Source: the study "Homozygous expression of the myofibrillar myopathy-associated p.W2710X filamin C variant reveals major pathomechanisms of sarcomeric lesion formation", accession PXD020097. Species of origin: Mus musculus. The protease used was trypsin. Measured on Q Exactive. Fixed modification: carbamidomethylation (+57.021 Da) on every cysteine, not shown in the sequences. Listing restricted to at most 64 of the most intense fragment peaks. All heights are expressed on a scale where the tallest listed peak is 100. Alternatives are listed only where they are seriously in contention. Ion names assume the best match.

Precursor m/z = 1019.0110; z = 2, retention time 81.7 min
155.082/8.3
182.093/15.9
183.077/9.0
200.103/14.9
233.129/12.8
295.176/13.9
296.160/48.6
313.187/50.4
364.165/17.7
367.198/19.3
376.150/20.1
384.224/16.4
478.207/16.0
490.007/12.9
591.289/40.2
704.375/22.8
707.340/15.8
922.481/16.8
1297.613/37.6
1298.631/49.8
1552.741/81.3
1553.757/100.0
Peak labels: 364.17 = y_3, 478.21 = y_4, 591.29 = y_5, 704.38 = y_6, 922.48 = y_8, 1297.61 = y_11, 1552.74 = y_14, 200.10 = b_2, 313.19 = b_3, 384.22 = b_4, 182.09 = b_2-H2O, 183.08 = b_2-NH3, 295.18 = b_3-H2O, 296.16 = b_3-NH3, 367.20 = b_4-NH3, 376.15 = internal-PYD, 707.34 = internal-PYDFAL, 1553.76 = y_14 M+1
Rank 1: QALATPSAPYDFALLNCGK, 0.99
Modifications: only the fixed ones | Formula: C91H141N23O28S | Mass error: +1.8 ppm | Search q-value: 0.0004 | Source protein: Myomesin-3 (Myom3, A2ABU4) | Residues: 697-715 | Measured neutral mass: 2036.007 Da | Order taken from the database: Q1-A2, P6-A8, P9-D11, F12-A13, C17-K19